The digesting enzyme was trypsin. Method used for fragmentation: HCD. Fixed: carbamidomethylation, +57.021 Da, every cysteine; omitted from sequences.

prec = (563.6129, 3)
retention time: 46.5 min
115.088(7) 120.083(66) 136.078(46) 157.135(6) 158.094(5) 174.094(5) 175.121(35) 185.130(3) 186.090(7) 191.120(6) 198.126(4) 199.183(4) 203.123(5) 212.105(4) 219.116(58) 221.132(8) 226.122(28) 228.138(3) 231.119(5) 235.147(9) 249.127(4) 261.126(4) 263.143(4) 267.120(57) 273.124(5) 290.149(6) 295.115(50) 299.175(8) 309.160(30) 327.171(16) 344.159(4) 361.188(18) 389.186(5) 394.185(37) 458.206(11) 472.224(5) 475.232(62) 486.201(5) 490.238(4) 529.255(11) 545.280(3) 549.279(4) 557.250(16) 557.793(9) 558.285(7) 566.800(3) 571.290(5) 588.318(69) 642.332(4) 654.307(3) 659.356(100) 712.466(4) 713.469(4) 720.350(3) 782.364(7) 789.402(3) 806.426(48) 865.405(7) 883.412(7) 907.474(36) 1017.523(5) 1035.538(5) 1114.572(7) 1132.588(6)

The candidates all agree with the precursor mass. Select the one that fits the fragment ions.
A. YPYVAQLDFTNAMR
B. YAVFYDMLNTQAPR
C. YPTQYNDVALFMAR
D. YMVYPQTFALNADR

Option D.

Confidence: very strong
What each peak is: y6 = 659.356; y5 = 588.318; imm(F) = 120.083; y4 = 475.232; internal-FA = 219.116; a2 = 267.120; b2 = 295.115; y7 = 806.426; imm(Y) = 136.078; b3 = 394.185; y8 = 907.474; y1 = 175.121; internal-PQT-H2O = 309.160; internal-PQ = 226.122; y3 = 361.188; internal-PQT = 327.171; b4 = 557.250; a4 = 529.255; y4-NH3 = 458.206; y10-H2O^2+ = 557.793; internal-VY-CO = 235.147; internal-TF-CO = 221.132; internal-ALN = 299.175; b7-H2O = 865.405; b6 = 782.364; y10-H2O = 1114.572; y10-NH3^2+ = 558.285; internal-NA = 186.090; b7 = 883.412; y2 = 290.149; y10 = 1132.588; internal-AL-CO = 157.135; internal-FA-CO = 191.120; internal-MV = 231.119; internal-YPQ = 389.186; y1-NH3 = 158.094; y5-NH3 = 571.290; y9 = 1035.538; y2-NH3 = 273.124; y9-H2O = 1017.523; internal-MV-CO = 203.123; internal-TF = 249.127; y6-NH3 = 642.332; internal-YP = 261.126; internal-PQ-CO = 198.126; internal-YPQT = 490.238; y3-NH3 = 344.159; internal-VY = 263.143; y7-NH3 = 789.402; y10^2+ = 566.800; internal-LN = 228.138; internal-PQTFA = 545.280; internal-AL = 185.130; b5 = 654.307